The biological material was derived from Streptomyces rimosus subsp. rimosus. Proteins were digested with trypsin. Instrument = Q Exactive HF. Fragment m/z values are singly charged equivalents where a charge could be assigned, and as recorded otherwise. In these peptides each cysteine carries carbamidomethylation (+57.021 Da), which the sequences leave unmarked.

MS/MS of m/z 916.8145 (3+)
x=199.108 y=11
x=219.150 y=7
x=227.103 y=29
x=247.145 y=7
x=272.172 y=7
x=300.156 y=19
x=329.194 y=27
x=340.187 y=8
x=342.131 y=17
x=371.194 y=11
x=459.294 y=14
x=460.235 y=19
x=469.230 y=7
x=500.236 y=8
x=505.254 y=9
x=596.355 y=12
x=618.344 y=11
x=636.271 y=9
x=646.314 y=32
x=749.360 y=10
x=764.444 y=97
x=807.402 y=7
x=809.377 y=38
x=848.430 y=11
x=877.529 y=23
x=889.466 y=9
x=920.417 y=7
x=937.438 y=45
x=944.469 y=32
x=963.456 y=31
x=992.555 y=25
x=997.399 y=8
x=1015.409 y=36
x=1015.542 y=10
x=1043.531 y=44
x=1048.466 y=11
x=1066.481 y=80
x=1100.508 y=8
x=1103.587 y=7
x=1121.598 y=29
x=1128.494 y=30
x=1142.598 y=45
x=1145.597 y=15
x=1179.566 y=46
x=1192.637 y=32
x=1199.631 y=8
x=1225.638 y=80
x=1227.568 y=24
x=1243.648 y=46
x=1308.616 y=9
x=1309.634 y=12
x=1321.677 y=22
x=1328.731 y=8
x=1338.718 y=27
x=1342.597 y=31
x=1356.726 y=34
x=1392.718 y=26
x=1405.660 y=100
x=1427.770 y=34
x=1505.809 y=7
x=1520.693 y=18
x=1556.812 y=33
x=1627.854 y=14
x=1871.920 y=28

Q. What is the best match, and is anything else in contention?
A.
* DALAEVAHHVVTLAEAEDLPAHGAALK (0.99)

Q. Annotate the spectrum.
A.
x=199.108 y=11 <none>
x=219.150 y=7 <none>
x=227.103 y=29 <none>
x=247.145 y=7 <none>
x=272.172 y=7 <none>
x=300.156 y=19 <b3>
x=329.194 y=27 <none>
x=340.187 y=8 <none>
x=342.131 y=17 <none>
x=371.194 y=11 <b4>
x=459.294 y=14 <y5>
x=460.235 y=19 <none>
x=469.230 y=7 <none>
x=500.236 y=8 <b5>
x=505.254 y=9 <int. PAHGAA>
x=596.355 y=12 <y6>
x=618.344 y=11 <none>
x=636.271 y=9 <none>
x=646.314 y=32 <none>
x=749.360 y=10 <none>
x=764.444 y=97 <y8>
x=807.402 y=7 <b8>
x=809.377 y=38 <none>
x=848.430 y=11 <none>
x=877.529 y=23 <y9>
x=889.466 y=9 <none>
x=920.417 y=7 <none>
x=937.438 y=45 <none>
x=944.469 y=32 <b9>
x=963.456 y=31 <none>
x=992.555 y=25 <y10>
x=997.399 y=8 <none>
x=1015.409 y=36 <none>
x=1015.542 y=10 <a10>
x=1043.531 y=44 <b10>
x=1048.466 y=11 <none>
x=1066.481 y=80 <none>
x=1100.508 y=8 <none>
x=1103.587 y=7 <y11-H2O>
x=1121.598 y=29 <y11>
x=1128.494 y=30 <none>
x=1142.598 y=45 <b11>
x=1145.597 y=15 <none>
x=1179.566 y=46 <none>
x=1192.637 y=32 <y12>
x=1199.631 y=8 <none>
x=1225.638 y=80 <b12-H2O>
x=1227.568 y=24 <none>
x=1243.648 y=46 <b12>
x=1308.616 y=9 <none>
x=1309.634 y=12 <none>
x=1321.677 y=22 <y13>
x=1328.731 y=8 <a13>
x=1338.718 y=27 <b13-H2O>
x=1342.597 y=31 <none>
x=1356.726 y=34 <b13>
x=1392.718 y=26 <y14>
x=1405.660 y=100 <none>
x=1427.770 y=34 <b14>
x=1505.809 y=7 <y15>
x=1520.693 y=18 <none>
x=1556.812 y=33 <b15>
x=1627.854 y=14 <b16>
x=1871.920 y=28 <b18>